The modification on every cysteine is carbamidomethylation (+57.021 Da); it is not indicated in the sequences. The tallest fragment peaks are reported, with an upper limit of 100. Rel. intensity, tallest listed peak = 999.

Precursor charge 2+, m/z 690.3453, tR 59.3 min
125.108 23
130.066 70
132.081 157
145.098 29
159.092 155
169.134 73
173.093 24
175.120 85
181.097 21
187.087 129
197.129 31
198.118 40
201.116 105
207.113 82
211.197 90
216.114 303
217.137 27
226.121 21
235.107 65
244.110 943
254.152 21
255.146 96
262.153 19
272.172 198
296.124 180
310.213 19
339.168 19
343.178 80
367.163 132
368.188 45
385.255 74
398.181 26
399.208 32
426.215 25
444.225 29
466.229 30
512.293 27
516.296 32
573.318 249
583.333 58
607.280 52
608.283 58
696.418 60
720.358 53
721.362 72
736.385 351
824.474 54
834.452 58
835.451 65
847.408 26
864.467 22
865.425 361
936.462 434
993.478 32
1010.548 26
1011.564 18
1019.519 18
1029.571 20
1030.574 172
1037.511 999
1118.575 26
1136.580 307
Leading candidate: GWVTAEYGMLPR
Probability correct: 0.99
Other candidates: none
Modified residues: none
Chemical formula: C63H94N16O17S
Theoretical neutral mass: 1378.6704 Da
Error: +4.1 ppm
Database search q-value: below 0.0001
Observed mass: 1378.676 Da
Peak annotations: {"145.098": "int TA-CO", "159.092": "imm. W", "173.093": "int TA", "175.120": "y1", "216.114": "a2", "244.110": "b2", "255.146": "y2-NH3", "272.172": "y2", "343.178": "b3", "385.255": "y3", "399.208": "int GMLP", "426.215": "b4-H2O", "444.225": "b4", "516.296": "y4", "573.318": "y5", "736.385": "y6", "847.408": "y7-H2O", "865.425": "y7", "936.462": "y8", "1037.511": "y9", "1118.575": "y10-H2O", "1136.580": "y10"}

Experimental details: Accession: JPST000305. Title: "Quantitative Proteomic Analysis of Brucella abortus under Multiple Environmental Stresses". The sample derives from Brucella abortus. The digesting enzyme was trypsin. Spectra were acquired on Q Exactive.